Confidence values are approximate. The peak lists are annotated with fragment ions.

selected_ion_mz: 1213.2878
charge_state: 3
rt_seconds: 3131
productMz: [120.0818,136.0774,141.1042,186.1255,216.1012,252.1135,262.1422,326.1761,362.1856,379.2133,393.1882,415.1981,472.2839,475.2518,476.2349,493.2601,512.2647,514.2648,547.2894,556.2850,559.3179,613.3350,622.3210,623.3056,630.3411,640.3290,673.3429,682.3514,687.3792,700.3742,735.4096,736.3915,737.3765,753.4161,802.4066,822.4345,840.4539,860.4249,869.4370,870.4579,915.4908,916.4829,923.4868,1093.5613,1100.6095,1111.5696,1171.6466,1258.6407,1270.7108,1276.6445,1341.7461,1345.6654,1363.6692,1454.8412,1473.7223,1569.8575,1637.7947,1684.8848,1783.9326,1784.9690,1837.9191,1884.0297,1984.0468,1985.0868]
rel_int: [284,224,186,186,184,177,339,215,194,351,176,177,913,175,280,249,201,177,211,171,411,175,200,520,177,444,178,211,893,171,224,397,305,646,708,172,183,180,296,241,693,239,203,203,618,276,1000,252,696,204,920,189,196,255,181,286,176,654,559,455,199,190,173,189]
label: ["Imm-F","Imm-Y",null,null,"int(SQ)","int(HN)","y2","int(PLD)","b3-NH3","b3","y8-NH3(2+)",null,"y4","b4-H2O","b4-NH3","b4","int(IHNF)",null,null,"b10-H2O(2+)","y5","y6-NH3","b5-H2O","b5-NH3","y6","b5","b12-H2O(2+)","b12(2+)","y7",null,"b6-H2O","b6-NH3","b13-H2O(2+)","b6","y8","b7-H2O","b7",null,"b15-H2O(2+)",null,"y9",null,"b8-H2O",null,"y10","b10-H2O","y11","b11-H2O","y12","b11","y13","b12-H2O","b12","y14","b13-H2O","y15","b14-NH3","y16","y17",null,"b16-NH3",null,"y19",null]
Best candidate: QIHNFISTSTFSQYTVVDDIAVAK[Carbamidomethyl]IDGASPLDK
Match confidence: probable, 90%
Lower-ranked matches: none found
Molecular formula: C162H253N41O54; Calculated monoisotopic mass: 3636.8312 Da; Error: +2.9 ppm; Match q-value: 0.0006; Protein: Alcohol dehydrogenase 1 (Adh1, P00329); Residues the ladder does not order: Q1-H3, T8-F11, Q13-Y14, T15-V16, P30-L31, D32-K33

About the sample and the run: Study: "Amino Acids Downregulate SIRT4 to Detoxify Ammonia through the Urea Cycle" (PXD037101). organism=Mus musculus. Digested with trypsin. Spectra were acquired by HCD fragmentation; the instrument was Orbitrap Fusion Lumos.